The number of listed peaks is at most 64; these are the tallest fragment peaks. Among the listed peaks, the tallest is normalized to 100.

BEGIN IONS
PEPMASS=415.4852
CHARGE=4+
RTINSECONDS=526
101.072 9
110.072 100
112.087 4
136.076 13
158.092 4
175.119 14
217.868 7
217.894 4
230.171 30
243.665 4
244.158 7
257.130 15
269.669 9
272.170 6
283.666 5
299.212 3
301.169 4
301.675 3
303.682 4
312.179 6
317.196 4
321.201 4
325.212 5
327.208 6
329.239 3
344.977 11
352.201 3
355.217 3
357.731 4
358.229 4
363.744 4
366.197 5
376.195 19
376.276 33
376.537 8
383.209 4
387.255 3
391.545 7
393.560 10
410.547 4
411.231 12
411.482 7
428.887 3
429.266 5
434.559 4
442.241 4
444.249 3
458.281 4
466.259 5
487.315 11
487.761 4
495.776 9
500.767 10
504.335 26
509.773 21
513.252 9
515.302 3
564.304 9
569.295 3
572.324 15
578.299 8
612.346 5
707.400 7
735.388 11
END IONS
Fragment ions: 376.276 -> y1 | 504.335 -> y2 | 321.201 -> y3^2+ | 391.545 -> y8^3+ | 487.315 -> b2 | 301.675 -> b3^2+ | 366.197 -> b4^2+ | 466.259 -> b6^2+ | 509.773 -> b7^2+ | 578.299 -> b8^2+ | 244.158 -> y2-NH3^2+ | 500.767 -> b7-H2O^2+ | 569.295 -> b8-H2O^2+ | 411.231 -> precursor-NH3^4+ | 101.072 -> Q immonium | 110.072 -> H immonium | 112.087 -> R-NH3 immonium | 230.171 -> cleaved tag | 411.482 -> precursor-NH3^4+ iso1
Candidate sequences:
1. (+229.16)-TRDEVTSHQK(+229.16) (98%)
Molecular formula: C64[13C]8H121N19[15N]2O23 | Precursor mass error: -2.2 ppm | Intensity explained: 52% | Bonds covered: 7 of 9 | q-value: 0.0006 | Order not fixed by the main ion series: T1-R2, V5-T6

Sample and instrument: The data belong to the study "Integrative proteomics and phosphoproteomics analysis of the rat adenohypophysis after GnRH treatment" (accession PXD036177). The sample material stems from Rattus norvegicus. For digestion, trypsin was used. The measurements used Q Exactive HF as the mass spectrometer and HCD for fragmentation.